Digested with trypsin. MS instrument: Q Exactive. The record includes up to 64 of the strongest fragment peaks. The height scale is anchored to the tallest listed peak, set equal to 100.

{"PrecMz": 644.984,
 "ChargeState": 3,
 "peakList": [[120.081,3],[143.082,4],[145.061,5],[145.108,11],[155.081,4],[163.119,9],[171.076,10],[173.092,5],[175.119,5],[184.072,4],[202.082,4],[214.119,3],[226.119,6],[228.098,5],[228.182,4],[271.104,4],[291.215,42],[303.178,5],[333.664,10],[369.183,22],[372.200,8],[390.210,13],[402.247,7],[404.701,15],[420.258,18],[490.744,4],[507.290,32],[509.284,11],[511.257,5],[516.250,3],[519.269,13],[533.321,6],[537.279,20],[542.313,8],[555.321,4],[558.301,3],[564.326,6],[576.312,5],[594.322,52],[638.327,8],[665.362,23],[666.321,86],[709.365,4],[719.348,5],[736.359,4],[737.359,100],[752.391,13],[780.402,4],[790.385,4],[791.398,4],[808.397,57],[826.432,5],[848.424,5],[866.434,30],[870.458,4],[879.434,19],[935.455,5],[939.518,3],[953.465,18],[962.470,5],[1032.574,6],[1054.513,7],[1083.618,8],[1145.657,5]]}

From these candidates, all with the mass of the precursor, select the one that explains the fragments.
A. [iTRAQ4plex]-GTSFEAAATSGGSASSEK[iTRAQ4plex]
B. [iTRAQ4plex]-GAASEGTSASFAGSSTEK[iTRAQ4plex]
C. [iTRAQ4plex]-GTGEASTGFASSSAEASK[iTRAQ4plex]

Choice A, [iTRAQ4plex]-GTSFEAAATSGGSASSEK[iTRAQ4plex]. Counting the matched b and y ions gives 16 for A, 3 for B and 2 for C.

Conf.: near certain
Peak identities: 291.215 (y1), 420.258 (y2), 507.290 (y3), 594.322 (y4), 665.362 (y5), 752.391 (y6), 866.434 (y8), 953.465 (y9), 1054.513 (y10), 303.178 (b2), 390.210 (b3), 537.279 (b4), 666.321 (b5), 737.359 (b6), 808.397 (b7), 879.434 (b8), 402.247 (y2-H2O), 576.312 (y4-H2O), 791.398 (y7-H2O), 848.424 (y8-H2O), 935.455 (y9-H2O), 372.200 (b3-H2O), 519.269 (b4-H2O), 719.348 (b6-H2O), 790.385 (b7-H2O), 962.470 (b9-H2O), 509.284 (a4), 638.327 (a5), 709.365 (a6), 780.402 (a7), 143.082 (internal-AA), 145.061 (internal-SG), 155.081 (internal-AT-H2O), 173.092 (internal-AT), 184.072 (internal-SGG-H2O), 202.082 (internal-SGG), 214.119 (internal-AAA), 120.081 (imm. F), 145.108 (tag ion)